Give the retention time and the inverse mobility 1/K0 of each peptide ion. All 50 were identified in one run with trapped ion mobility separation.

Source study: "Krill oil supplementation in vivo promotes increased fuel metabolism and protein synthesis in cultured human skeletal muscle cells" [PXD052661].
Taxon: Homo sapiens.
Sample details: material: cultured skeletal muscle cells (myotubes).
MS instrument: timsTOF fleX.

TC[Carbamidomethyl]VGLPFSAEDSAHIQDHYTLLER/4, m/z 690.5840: 35.8 min, 1/K0 0.878
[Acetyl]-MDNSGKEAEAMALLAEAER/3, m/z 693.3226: 43.0 min, 1/K0 0.905
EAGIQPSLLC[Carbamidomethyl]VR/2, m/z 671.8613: 30.4 min, 1/K0 0.884
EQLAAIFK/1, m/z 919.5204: 27.2 min, 1/K0 1.269
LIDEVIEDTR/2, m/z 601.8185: 26.2 min, 1/K0 0.865
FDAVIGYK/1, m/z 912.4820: 22.4 min, 1/K0 1.272
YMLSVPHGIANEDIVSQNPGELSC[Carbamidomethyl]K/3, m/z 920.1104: 34.7 min, 1/K0 0.924
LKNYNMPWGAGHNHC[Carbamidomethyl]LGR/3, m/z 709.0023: 16.6 min, 1/K0 0.861
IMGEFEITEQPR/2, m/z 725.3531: 28.4 min, 1/K0 0.929
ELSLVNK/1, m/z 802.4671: 15.6 min, 1/K0 1.186
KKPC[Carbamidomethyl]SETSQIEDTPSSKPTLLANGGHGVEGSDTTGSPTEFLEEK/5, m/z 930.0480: 26.6 min, 1/K0 0.935
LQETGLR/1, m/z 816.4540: 13.3 min, 1/K0 1.194
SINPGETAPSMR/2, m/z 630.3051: 15.3 min, 1/K0 0.864
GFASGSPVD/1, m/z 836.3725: 18.4 min, 1/K0 1.188
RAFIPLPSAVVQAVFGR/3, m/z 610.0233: 55.2 min, 1/K0 0.866
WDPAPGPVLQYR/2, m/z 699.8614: 30.4 min, 1/K0 0.881
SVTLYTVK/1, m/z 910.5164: 18.3 min, 1/K0 1.273
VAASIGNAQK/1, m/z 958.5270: 8.5 min, 1/K0 1.272
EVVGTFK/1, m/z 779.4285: 13.2 min, 1/K0 1.169
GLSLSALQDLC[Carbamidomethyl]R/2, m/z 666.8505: 37.6 min, 1/K0 0.920
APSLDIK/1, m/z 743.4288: 15.8 min, 1/K0 1.123
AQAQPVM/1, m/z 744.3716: 13.2 min, 1/K0 1.136
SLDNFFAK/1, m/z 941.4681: 27.6 min, 1/K0 1.274
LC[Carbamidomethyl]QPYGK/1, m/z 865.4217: 8.9 min, 1/K0 1.238
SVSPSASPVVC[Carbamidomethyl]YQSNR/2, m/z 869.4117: 18.5 min, 1/K0 0.981
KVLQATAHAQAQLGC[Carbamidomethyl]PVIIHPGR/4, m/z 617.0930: 20.8 min, 1/K0 0.865
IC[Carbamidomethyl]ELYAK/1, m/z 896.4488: 13.1 min, 1/K0 1.262
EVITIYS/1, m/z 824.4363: 28.6 min, 1/K0 1.200
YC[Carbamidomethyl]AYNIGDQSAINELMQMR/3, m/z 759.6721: 45.3 min, 1/K0 0.904
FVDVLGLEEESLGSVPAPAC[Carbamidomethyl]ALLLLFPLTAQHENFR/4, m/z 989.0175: 65.3 min, 1/K0 1.104
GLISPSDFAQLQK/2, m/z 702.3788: 34.9 min, 1/K0 0.920
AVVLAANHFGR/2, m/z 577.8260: 16.9 min, 1/K0 0.867
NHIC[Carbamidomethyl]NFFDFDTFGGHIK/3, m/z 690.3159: 36.8 min, 1/K0 0.862
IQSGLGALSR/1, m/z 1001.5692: 18.1 min, 1/K0 1.273
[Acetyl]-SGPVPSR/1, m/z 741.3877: 11.3 min, 1/K0 1.125
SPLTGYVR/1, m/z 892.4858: 19.5 min, 1/K0 1.258
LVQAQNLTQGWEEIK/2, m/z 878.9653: 33.0 min, 1/K0 1.017
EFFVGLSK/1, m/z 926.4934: 29.2 min, 1/K0 1.260
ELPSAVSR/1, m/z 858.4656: 12.1 min, 1/K0 1.225
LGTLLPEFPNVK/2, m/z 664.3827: 41.8 min, 1/K0 0.894
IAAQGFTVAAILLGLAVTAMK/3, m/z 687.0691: 65.6 min, 1/K0 0.901
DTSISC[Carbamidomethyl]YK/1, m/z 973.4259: 11.0 min, 1/K0 1.267
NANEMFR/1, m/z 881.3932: 11.4 min, 1/K0 1.226
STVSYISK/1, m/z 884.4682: 11.8 min, 1/K0 1.245
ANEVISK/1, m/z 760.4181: 7.1 min, 1/K0 1.137
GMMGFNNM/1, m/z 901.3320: 32.9 min, 1/K0 1.244
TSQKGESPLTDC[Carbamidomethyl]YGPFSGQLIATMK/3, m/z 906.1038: 38.8 min, 1/K0 0.898
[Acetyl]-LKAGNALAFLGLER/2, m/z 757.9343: 54.5 min, 1/K0 0.916
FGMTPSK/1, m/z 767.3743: 11.5 min, 1/K0 1.161
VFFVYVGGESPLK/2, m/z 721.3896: 40.6 min, 1/K0 0.923